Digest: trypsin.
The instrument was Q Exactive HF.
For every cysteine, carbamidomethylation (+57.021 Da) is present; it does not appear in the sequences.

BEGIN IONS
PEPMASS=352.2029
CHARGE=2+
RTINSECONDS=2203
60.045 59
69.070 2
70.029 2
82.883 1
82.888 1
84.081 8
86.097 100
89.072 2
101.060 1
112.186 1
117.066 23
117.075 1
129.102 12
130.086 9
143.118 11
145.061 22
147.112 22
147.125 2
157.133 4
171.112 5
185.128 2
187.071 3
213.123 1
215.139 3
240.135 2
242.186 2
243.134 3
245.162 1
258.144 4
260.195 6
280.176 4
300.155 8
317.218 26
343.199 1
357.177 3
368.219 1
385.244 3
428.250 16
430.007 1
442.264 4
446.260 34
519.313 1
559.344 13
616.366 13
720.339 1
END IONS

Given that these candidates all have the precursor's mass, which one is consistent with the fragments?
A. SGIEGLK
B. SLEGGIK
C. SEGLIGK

A - SGIEGLK.

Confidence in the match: 0.99
Peak annotations:
- a1, 60.045
- K-NH3 immonium, 84.081
- L/I immonium, 86.097
- a2, 117.066
- y1-H2O, 129.102
- y1-NH3, 130.086
- GI-CO internal, 143.118
- b2, 145.061
- y1, 147.112
- GI internal, 171.112
- EG internal, 187.071
- IE-CO internal, 215.139
- b3-H2O, 240.135
- y2-H2O, 242.186
- IE internal, 243.134
- b3, 258.144
- y2, 260.195
- y5(2+), 280.176
- GIE internal, 300.155
- y3, 317.218
- precursor-H2O(2+), 343.199
- GIEG internal, 357.177
- y4-H2O, 428.250
- y4, 446.260
- y5, 559.344
- y6, 616.366